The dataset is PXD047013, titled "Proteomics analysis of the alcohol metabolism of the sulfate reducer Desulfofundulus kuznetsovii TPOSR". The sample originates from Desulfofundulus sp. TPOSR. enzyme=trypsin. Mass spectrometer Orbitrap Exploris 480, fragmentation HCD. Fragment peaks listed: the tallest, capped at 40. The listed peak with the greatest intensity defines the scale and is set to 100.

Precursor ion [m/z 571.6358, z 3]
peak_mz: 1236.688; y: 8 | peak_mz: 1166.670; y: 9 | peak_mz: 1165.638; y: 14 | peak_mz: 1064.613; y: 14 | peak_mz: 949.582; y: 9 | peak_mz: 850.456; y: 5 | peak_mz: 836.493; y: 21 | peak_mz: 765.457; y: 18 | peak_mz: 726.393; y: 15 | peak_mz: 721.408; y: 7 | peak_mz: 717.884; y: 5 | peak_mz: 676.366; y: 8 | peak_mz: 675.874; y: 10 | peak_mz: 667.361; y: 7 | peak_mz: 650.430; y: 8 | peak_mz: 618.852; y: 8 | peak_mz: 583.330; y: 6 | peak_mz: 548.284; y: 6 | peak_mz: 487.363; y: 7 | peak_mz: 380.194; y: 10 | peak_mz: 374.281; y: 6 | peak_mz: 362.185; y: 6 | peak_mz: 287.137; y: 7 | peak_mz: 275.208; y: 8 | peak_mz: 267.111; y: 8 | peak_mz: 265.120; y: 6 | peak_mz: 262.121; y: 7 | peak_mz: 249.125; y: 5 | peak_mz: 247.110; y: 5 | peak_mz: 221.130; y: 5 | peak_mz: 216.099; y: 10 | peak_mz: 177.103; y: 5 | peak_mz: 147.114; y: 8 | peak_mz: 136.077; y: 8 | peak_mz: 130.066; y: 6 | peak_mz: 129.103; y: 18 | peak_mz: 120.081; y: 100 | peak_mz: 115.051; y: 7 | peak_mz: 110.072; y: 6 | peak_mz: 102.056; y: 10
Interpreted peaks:
immonium F: 120.081
y7: 836.493
y6: 765.457
y1-H2O: 129.103
y13²⁺: 726.393
y9: 1064.613
y10: 1165.638
y12²⁺: 675.874
internal TN: 216.099
y8: 949.582
y1: 147.114
y11: 1236.688
y5: 650.430
immonium Y: 136.077
y2: 275.208
y11²⁺: 618.852
b2: 115.051
y12-NH3²⁺: 667.361
b3: 262.121
internal TNA: 287.137
y4: 487.363
y10²⁺: 583.330
y3: 374.281
internal FT: 249.125
internal FT-CO: 221.130
y13-NH3²⁺: 717.884
Putative IDs:
#1 GGFTNATDLADYLVKK (firm, 99%)
PTMs: none
Elemental formula: C77H121N19O25
Theoretical neutral mass: 1711.8781 Da
Mass error: +4.4 ppm
Bonds covered: 14 of 15
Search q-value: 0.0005
Source protein: Argininosuccinate lyase (argH, A0A1M6E606)
Protein positions: 362-377
Measured neutral mass: 1711.886 Da